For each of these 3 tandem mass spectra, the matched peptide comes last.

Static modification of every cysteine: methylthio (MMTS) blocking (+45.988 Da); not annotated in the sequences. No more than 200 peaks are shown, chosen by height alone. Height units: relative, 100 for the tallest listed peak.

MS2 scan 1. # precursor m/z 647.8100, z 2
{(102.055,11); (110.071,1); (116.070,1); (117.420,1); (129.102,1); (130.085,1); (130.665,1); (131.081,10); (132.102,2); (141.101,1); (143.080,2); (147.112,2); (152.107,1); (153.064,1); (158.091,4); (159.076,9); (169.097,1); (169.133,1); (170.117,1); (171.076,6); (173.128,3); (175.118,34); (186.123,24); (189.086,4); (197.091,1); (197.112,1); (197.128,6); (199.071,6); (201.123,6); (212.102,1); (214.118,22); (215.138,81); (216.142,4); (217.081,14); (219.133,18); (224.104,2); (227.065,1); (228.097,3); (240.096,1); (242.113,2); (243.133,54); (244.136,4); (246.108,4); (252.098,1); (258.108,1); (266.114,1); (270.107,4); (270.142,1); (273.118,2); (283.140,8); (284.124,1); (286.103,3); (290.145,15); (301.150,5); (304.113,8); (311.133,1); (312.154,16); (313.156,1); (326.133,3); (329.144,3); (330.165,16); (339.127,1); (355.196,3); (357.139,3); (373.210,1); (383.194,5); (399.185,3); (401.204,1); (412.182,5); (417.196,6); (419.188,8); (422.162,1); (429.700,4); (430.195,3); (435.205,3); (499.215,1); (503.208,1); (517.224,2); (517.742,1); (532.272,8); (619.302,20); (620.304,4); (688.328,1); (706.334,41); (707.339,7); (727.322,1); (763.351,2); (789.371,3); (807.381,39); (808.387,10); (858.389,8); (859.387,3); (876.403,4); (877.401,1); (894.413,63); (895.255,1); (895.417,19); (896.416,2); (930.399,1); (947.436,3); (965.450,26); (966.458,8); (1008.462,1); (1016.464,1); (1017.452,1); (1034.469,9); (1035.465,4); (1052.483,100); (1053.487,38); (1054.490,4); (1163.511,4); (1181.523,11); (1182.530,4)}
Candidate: LESASTSSLEDR (confident)
Ion assignments: {"175.118": "y1 +R", "290.145": "y2 +D", "419.188": "y3 +E", "532.272": "y4 +L", "619.302": "y5 +S", "706.334": "y6 +S", "807.381": "y7 +T", "894.413": "y8 +S", "965.450": "y9 +A", "1052.483": "y10 +S", "1181.523": "y11 +E", "243.133": "b2 +LE", "330.165": "b3 +S", "401.204": "b4 +A", "763.351": "b8", "158.091": "y1-NH3", "273.118": "y2-NH3", "688.328": "y6-H2O", "789.371": "y7-H2O", "876.403": "y8-H2O", "947.436": "y9-H2O", "1034.469": "y10-H2O", "517.742": "y10-H2O++", "1163.511": "y11-H2O", "312.154": "b3-H2O", "383.194": "b4-H2O", "215.138": "a2", "373.210": "a4", "131.081": "int SA-CO", "159.076": "int SA", "171.076": "int ST-H2O", "173.128": "int SL-CO", "189.086": "int ST", "199.071": "int ES-H2O", "201.123": "int SL", "217.081": "int ES", "228.097": "int SAS-H2O", "246.108": "int SAS", "417.196": "int SSLE", "102.055": "immonium E", "216.142": "a2 M+1", "244.136": "b2 M+1", "313.156": "b3-H2O M+1", "620.304": "y5 M+1", "707.339": "y6 M+1", "808.387": "y7 M+1", "877.401": "y8-H2O M+1", "895.417": "y8 M+1", "896.416": "y8 M+2", "966.458": "y9 M+1", "1035.465": "y10-H2O M+1", "1053.487": "y10 M+1", "1054.490": "y10 M+2", "1182.530": "y11 M+1"}

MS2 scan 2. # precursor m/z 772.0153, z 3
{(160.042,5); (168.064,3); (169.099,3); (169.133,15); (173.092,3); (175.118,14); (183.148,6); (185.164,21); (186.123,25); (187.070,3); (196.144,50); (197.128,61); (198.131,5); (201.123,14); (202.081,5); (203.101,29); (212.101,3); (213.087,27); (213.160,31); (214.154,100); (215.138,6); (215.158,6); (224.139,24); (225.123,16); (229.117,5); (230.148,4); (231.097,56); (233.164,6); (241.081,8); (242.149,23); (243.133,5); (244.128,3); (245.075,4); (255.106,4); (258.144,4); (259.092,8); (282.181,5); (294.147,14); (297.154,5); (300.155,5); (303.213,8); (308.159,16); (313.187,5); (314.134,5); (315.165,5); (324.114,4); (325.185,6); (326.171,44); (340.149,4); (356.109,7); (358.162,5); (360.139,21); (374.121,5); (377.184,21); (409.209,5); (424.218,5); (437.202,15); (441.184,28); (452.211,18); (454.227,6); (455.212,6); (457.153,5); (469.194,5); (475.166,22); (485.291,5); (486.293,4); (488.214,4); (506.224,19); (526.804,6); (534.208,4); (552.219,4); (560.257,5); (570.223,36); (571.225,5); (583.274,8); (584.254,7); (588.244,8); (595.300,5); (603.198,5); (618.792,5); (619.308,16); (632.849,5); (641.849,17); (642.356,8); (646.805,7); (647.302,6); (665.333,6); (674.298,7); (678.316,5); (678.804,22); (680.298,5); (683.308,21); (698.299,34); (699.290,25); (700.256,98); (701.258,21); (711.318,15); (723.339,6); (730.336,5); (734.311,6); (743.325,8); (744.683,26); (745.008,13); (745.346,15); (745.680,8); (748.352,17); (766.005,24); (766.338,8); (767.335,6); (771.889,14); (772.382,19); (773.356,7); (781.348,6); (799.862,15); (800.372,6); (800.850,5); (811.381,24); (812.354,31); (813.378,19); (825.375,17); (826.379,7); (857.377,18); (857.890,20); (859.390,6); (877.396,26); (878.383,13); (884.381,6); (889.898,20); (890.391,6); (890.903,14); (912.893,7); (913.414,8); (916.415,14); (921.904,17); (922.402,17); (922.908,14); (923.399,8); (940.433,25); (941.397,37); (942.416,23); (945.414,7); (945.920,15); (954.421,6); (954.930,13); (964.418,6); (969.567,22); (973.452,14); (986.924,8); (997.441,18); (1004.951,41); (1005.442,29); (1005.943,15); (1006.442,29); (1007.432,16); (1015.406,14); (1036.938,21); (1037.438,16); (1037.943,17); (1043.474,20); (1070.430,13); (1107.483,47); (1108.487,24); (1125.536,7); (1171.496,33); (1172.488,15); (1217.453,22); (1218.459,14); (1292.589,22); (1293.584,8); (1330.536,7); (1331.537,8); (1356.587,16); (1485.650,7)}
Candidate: QITEEDLEGKTEEEIEM(+15.99)M(+15.99)K (confident)
Ion assignments: {"294.147": "y2 +M(+15.99)K", "441.184": "y3 +M(+15.99)", "570.223": "y4 +E", "683.308": "y5 +I", "812.354": "y6 +E", "941.397": "y7 +E", "1070.430": "y8 +E", "1171.496": "y9 +T", "1356.587": "y11 +GK", "678.804": "y11++", "1485.650": "y12 +E", "743.325": "y12++", "799.862": "y13++ +L", "857.377": "y14++ +D", "921.904": "y15++ +E", "1036.938": "y17++ +TE", "242.149": "b2 +QI", "230.148": "y2-CH4SO", "377.184": "y3-CH4SO", "506.224": "y4-CH4SO", "552.219": "y4-H2O", "619.308": "y5-CH4SO", "748.352": "y6-CH4SO", "877.396": "y7-CH4SO", "1006.442": "y8-CH4SO", "1107.483": "y9-CH4SO", "646.805": "y11-CH4SO++", "734.311": "y12-H2O++", "825.375": "y14-CH4SO++", "889.898": "y15-CH4SO++", "912.893": "y15-H2O++", "1004.951": "y17-CH4SO++", "224.139": "b2-H2O", "225.123": "b2-NH3", "325.185": "b3-H2O", "326.171": "b3-NH3", "454.227": "b4-H2O", "455.212": "b4-NH3", "583.274": "b5-H2O", "584.254": "b5-NH3", "698.299": "b6-H2O", "699.290": "b6-NH3", "811.381": "b7-H2O", "940.433": "b8-H2O", "997.441": "b9-H2O", "1125.536": "b10-H2O", "678.316": "b12-H2O++", "214.154": "a2", "766.005": "p-H2O+++", "297.154": "int EGK-H2O", "300.155": "int LEG", "315.165": "int EGK", "340.149": "int EDL-H2O", "356.109": "int EED-H2O", "358.162": "int EDL", "360.139": "int TEE", "374.121": "int EED", "475.166": "int TEED", "215.158": "a2 M+1", "571.225": "y4 M+1", "647.302": "y11-CH4SO++ M+1", "766.338": "p-H2O+++ M+1", "922.402": "y15++ M+1", "922.908": "y15++ M+2", "1037.438": "y17++ M+1", "1037.943": "y17++ M+2", "1108.487": "y9-CH4SO M+1"}

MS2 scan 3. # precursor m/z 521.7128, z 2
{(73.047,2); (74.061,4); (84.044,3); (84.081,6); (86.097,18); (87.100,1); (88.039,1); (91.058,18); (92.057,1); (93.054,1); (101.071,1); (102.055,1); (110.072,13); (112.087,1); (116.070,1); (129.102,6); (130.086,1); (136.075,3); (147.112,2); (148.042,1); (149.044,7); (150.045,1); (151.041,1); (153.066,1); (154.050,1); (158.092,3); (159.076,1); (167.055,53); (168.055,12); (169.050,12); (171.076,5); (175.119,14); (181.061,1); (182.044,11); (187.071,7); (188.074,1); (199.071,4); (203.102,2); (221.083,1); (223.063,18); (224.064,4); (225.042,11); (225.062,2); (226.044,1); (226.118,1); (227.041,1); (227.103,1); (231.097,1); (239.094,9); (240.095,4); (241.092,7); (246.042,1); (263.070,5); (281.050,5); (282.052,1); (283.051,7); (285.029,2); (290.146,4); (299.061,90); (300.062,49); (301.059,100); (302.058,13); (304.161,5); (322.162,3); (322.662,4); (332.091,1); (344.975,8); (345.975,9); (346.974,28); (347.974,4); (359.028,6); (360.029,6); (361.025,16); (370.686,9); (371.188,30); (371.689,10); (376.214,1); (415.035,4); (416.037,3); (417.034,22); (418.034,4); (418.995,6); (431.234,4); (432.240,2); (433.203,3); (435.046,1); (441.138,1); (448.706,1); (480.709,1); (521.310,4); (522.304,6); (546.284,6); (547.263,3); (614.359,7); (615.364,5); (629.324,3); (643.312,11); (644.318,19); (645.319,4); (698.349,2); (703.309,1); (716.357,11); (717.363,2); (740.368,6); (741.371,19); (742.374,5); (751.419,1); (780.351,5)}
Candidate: DM(+15.99)SM(+15.99)LEER (fairly confident)
Ion assignments: {"175.119": "y1 +R", "304.161": "y2 +E", "433.203": "y3 +E", "546.284": "y4 +L", "780.351": "y6 +SM(+15.99)", "263.070": "b2 +DM(+15.99)", "158.092": "y1-NH3", "629.324": "y5-CH4SO", "716.357": "y6-CH4SO", "199.071": "b2-CH4SO", "332.091": "b3-H2O", "88.039": "a1", "84.044": "immonium E-H2O", "86.097": "immonium L/I", "102.055": "immonium E", "112.087": "immonium R-NH3", "87.100": "immonium L/I M+1", "717.363": "y6-CH4SO M+1"}

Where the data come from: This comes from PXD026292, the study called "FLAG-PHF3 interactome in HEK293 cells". Sample source (organism): Homo sapiens. The sample: strain: HEK293T; material: cells (anti-FLAG immunoprecipitate); treatment: empty vector control; time: 48 h after transfection; extract: glycine eluate, trypsin digest. The peptides come from proteins digested with trypsin. Data were collected with HCD fragmentation on Q Exactive.